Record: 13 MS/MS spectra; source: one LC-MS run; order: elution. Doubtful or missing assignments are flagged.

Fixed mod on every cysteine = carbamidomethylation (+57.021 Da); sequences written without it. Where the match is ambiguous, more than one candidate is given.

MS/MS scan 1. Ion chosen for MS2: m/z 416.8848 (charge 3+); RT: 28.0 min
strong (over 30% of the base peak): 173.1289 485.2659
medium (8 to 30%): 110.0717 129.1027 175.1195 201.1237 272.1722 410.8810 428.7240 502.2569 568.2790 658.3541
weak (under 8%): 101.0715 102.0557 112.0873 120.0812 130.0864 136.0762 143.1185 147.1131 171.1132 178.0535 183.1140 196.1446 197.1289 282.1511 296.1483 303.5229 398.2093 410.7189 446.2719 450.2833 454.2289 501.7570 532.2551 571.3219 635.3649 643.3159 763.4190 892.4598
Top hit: LDQEQNAFKR
ID confidence: 0.99
Matched intensity: 24%; Bond coverage: 6 of 9; Protein: Veg family protein (KB449_31130, A0ABT6TRG7); Order not fixed by the main ion series: D2-Q3, N6-A7, F8-K9
Explained peaks: 101.0715 -> immonium Q, 102.0557 -> immonium E, 112.0873 -> immonium R-17, 120.0812 -> immonium F, 175.1195 -> y1, 201.1237 -> a2, 410.8810 -> precursor-18^3+, 450.2833 -> y3, 501.7570 -> y8-18^2+, 502.2569 -> y8-17^2+, 568.2790 -> y9^2+, 635.3649 -> y5, 763.4190 -> y6, 892.4598 -> y7

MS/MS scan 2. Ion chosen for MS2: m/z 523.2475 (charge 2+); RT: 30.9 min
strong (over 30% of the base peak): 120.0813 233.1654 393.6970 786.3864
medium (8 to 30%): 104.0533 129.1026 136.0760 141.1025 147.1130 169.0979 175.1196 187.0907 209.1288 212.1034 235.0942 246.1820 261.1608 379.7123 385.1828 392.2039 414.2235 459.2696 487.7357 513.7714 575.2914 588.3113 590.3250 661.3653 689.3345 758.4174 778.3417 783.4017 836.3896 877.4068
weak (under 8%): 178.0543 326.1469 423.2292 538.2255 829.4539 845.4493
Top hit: MMPNNPDVK
ID confidence: 0.90
Matched intensity: 15%; Bond coverage: 3 of 8; Protein: Chaperone protein HtpG (htpG, A0ABT6TJ15); Order not fixed by the main ion series: P3-D7
Explained peaks: 104.0533 -> immonium M, 129.1026 -> y1-18, 147.1130 -> y1, 235.0942 -> a2, 246.1820 -> y2, 392.2039 -> y7^2+, 783.4017 -> y7
Looks chimeric with: LSSPATLNSR (2+, m/z 523.29): 175.1196 -> y1, 590.3250 -> y5, 661.3653 -> y6, 758.4174 -> y7, 845.4493 -> y8

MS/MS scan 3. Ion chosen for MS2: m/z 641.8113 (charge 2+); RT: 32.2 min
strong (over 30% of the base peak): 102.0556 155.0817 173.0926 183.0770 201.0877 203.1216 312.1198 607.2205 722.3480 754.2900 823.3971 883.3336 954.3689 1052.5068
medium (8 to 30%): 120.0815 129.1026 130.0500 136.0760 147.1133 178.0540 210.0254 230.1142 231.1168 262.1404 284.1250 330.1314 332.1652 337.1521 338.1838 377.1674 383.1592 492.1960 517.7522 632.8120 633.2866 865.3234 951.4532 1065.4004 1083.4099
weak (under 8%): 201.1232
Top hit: MVTQTPTGEYR
ID confidence: 0.99
Matched intensity: 28%; Bond coverage: 5 of 10; Protein: L,D-transpeptidase (KB449_03195, A0ABT6TC85); Order not fixed by the main ion series: M1-V2, P6-E9, Y10-R11
Explained peaks: 102.0556 -> immonium E, 136.0760 -> immonium Y, 203.1216 -> a2, 231.1168 -> b2, 332.1652 -> b3, 338.1838 -> y2, 517.7522 -> y9-18^2+, 632.8120 -> precursor-18^2+, 722.3480 -> y6, 823.3971 -> y7, 951.4532 -> y8, 1052.5068 -> y9

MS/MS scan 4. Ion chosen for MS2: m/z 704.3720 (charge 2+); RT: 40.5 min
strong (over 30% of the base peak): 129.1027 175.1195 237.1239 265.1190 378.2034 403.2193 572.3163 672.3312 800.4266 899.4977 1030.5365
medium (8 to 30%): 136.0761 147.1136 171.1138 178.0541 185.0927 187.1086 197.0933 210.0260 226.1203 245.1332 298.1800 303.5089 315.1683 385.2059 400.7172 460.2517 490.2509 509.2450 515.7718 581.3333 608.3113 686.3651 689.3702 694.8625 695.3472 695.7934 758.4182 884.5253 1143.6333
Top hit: TYLMVKPDGVER
ID confidence: 0.99
Matched intensity: 59%; Bond coverage: 7 of 11; Protein: Nucleoside diphosphate kinase (ndk, A0ABT6TGQ2); Order not fixed by the main ion series: T1-Y2, P7-D8, G9-E11
Explained peaks: 136.0761 -> immonium Y, 175.1195 -> y1, 237.1239 -> a2, 245.1332 -> int(LM), 265.1190 -> b2, 378.2034 -> b3, 400.7172 -> y7^2+, 460.2517 -> y4, 509.2450 -> b4, 515.7718 -> y9^2+, 572.3163 -> y10^2+, 608.3113 -> b5, 672.3312 -> y6, 800.4266 -> y7, 899.4977 -> y8, 1030.5365 -> y9

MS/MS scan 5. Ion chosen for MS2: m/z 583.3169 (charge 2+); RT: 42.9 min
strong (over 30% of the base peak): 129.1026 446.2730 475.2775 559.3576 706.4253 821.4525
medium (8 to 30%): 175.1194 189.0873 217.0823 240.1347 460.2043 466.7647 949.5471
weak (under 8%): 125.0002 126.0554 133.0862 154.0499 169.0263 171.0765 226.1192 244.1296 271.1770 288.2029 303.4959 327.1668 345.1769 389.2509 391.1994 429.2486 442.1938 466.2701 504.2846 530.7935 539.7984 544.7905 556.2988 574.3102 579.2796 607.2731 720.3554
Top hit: SEKDFLGTIR
ID confidence: 0.99
Matched intensity: 76%; Bond coverage: 9 of 9; Protein: Sugar phosphate isomerase/epimerase (KB449_27810, A0ABT6TRC8); Order not fixed by the main ion series: none
Explained peaks: 175.1194 -> y1, 189.0873 -> a2, 217.0823 -> b2, 244.1296 -> int(KD), 271.1770 -> y2-17, 288.2029 -> y2, 327.1668 -> b3-18, 345.1769 -> b3, 389.2509 -> y3, 391.1994 -> int(KDF), 429.2486 -> y4-17, 442.1938 -> b4-18, 446.2730 -> y4, 460.2043 -> b4, 466.2701 -> y8-18^2+, 466.7647 -> y8-17^2+, 475.2775 -> y8^2+, 504.2846 -> int(KDFL), 530.7935 -> y9-18^2+, 539.7984 -> y9^2+, 559.3576 -> y5, 574.3102 -> precursor-18^2+, 579.2796 -> a5, 607.2731 -> b5, 706.4253 -> y6, 720.3554 -> b6, 821.4525 -> y7, 949.5471 -> y8

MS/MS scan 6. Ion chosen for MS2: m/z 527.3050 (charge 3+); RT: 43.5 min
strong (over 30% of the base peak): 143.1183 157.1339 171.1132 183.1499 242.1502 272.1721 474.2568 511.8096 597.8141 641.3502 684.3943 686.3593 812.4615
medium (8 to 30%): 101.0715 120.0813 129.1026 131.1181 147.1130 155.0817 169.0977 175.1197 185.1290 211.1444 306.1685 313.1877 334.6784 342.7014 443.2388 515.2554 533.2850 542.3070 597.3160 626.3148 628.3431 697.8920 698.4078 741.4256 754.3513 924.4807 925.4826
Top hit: RTGAGVSGPIPLPTEK
ID confidence: 0.90
Matched intensity: 30%; Bond coverage: 6 of 15; Order not fixed by the main ion series: R1-G5, S7-G8, P9-I10, P11-L12, P13-E15
Explained peaks: 129.1026 -> y1-18, 147.1130 -> y1, 306.1685 -> b7-18^2+, 334.6784 -> b8-18^2+, 342.7014 -> y6^2+, 443.2388 -> b5, 474.2568 -> y4, 542.3070 -> b6, 684.3943 -> y6, 686.3593 -> b8

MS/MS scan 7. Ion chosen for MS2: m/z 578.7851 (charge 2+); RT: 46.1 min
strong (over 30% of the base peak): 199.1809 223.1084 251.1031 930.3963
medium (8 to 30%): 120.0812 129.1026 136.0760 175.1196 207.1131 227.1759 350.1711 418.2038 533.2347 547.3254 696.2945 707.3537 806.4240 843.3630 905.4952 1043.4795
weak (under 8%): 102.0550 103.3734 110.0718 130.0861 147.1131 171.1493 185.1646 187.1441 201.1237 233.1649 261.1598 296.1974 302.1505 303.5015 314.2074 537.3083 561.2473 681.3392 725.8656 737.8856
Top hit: ILSFYDNER
ID confidence: 0.99
Matched intensity: 54%; Bond coverage: 7 of 8; Protein: Anti-sigma F factor antagonist (spoIIAA, A0ABT6TF16); Order not fixed by the main ion series: N7-E8
Explained peaks: 102.0550 -> immonium E, 120.0812 -> immonium F, 136.0760 -> immonium Y, 175.1196 -> y1, 199.1809 -> a2, 201.1237 -> int(LS), 227.1759 -> b2, 296.1974 -> b3-18, 314.2074 -> b3, 418.2038 -> y3, 533.2347 -> y4, 696.2945 -> y5, 843.3630 -> y6, 930.3963 -> y7, 1043.4795 -> y8

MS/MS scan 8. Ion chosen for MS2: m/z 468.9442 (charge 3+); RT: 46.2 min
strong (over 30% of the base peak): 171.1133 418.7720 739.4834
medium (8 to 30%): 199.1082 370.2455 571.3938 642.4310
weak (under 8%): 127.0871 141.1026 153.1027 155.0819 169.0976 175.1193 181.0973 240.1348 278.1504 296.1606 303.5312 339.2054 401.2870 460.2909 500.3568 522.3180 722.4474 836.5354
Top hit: IHIFLATSPIHR
ID confidence: 0.60
Explained peaks: 175.1193 -> y1, 339.2054 -> b6-18^2+, 522.3180 -> y4

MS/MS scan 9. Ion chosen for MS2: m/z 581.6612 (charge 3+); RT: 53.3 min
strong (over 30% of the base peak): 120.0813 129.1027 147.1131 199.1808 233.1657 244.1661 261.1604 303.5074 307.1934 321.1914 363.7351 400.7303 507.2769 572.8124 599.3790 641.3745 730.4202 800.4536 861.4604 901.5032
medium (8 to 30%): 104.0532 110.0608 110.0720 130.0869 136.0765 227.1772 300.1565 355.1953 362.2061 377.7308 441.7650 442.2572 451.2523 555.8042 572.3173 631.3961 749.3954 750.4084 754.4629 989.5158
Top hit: KRNEILQMMLLEPK
ID confidence: 0.99
Matched intensity: 43%; Bond coverage: 7 of 13; Order not fixed by the main ion series: K1-I5, L10-E12
Explained peaks: 104.0532 -> immonium M, 129.1027 -> y1-18, 130.0869 -> y1-17, 147.1131 -> y1, 199.1808 -> int(IL-28), 227.1772 -> int(IL), 244.1661 -> y2, 321.1914 -> b5^2+, 355.1953 -> y3-18, 377.7308 -> b6^2+, 441.7650 -> b7^2+, 599.3790 -> y5, 641.3745 -> b5, 730.4202 -> y6, 750.4084 -> b12^2+, 754.4629 -> b6, 861.4604 -> y7, 989.5158 -> y8

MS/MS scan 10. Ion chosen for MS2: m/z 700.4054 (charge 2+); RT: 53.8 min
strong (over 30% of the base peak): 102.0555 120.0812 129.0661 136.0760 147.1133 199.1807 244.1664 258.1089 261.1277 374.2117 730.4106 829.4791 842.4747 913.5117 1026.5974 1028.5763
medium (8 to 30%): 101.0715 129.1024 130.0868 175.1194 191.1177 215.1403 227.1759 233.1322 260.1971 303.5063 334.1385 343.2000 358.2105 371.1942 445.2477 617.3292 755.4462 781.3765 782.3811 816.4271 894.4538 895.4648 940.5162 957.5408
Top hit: LLM[+15.9949]LASGNILNPK
ID confidence: 0.99
Matched intensity: 40%; Bond coverage: 9 of 12; Protein: DNA-directed RNA polymerase subunit beta' (rpoC, A0ABT6T964); Order not fixed by the main ion series: G7-N8
Explained peaks: 129.1024 -> y1-18, 130.0868 -> y1-17, 147.1133 -> y1, 199.1807 -> a2, 227.1759 -> b2, 244.1664 -> y2, 358.2105 -> y3, 374.2117 -> b3, 445.2477 -> int(LM[+15.9949]LA), 755.4462 -> y7, 816.4271 -> b8, 842.4747 -> y8, 913.5117 -> y9, 1026.5974 -> y10

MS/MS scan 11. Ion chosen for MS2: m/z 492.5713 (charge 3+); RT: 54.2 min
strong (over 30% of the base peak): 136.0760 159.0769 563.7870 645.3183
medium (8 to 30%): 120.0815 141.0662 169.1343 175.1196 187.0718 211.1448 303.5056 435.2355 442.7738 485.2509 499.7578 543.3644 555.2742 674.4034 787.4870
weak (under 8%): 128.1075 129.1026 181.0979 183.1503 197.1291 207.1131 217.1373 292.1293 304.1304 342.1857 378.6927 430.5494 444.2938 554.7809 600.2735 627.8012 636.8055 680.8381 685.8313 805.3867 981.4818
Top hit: DAYQELRDYFR
ID confidence: 0.99
Matched intensity: 70%; Bond coverage: 9 of 10; Protein: Alpha/beta fold hydrolase (KB449_04510, A0ABT6TBJ5); Order not fixed by the main ion series: Y9-F10
Explained peaks: 120.0815 -> immonium F, 136.0760 -> immonium Y, 159.0769 -> a2, 175.1196 -> y1, 187.0718 -> b2, 292.1293 -> y4-17^2+, 378.6927 -> y5^2+, 430.5494 -> y9^3+, 435.2355 -> y6^2+, 485.2509 -> y3, 499.7578 -> y7^2+, 554.7809 -> y8-18^2+, 555.2742 -> y8-17^2+, 563.7870 -> y8^2+, 600.2735 -> y4, 636.8055 -> y9-17^2+, 645.3183 -> y9^2+, 680.8381 -> y10^2+, 981.4818 -> y7-17

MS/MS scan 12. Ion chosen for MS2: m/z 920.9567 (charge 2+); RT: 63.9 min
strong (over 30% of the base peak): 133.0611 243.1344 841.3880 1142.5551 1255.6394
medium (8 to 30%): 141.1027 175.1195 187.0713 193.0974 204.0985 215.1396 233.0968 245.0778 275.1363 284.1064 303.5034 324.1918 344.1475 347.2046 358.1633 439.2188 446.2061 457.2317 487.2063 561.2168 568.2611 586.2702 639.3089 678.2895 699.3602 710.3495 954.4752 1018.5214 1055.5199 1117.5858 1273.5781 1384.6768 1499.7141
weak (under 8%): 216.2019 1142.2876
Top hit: ELVDEISTLMAYEATR
ID confidence: 0.99
Matched intensity: 68%; Bond coverage: 12 of 15; Protein: Uracil phosphoribosyltransferase (upp, A0ABT6TTR0); Order not fixed by the main ion series: E1-L2, Y12-E13, A14-T15
Explained peaks: 175.1195 -> y1, 215.1396 -> a2, 243.1344 -> b2, 245.0778 -> int(DE), 324.1918 -> b3-18, 344.1475 -> int(VDE), 347.2046 -> y3, 358.1633 -> int(DEI), 439.2188 -> b4-18, 457.2317 -> b4, 568.2611 -> b5-18, 586.2702 -> b5, 639.3089 -> y5, 699.3602 -> b6, 710.3495 -> y6, 841.3880 -> y7, 954.4752 -> y8, 1055.5199 -> y9, 1142.5551 -> y10, 1255.6394 -> y11, 1384.6768 -> y12, 1499.7141 -> y13

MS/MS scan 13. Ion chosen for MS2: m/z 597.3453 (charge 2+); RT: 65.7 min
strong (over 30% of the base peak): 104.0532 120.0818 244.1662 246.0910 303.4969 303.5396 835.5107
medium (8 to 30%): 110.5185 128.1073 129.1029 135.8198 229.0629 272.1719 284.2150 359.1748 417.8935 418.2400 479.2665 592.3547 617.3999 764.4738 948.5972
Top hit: MNIAFFLLPK
ID confidence: 0.99
Matched intensity: 68%; Bond coverage: 5 of 9; Order not fixed by the main ion series: M1-N2, F6-L8, P9-K10
Explained peaks: 104.0532 -> immonium M, 120.0818 -> immonium F, 129.1029 -> y1-18, 229.0629 -> b2-17, 244.1662 -> y2, 246.0910 -> b2, 359.1748 -> b3, 479.2665 -> int(IAFF), 617.3999 -> y5, 764.4738 -> y6, 835.5107 -> y7, 948.5972 -> y8

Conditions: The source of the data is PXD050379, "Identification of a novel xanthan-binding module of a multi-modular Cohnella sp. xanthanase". Sample: Cohnella sp. Recorded for this sample: strain: 56 VKM B-36720; genome: JAZDQE000000000; material: culture supernatant (secretome); extract: in-gel tryptic digest. The enzyme used for digestion was trypsin. How were the spectra acquired? On Q Exactive HF, using HCD.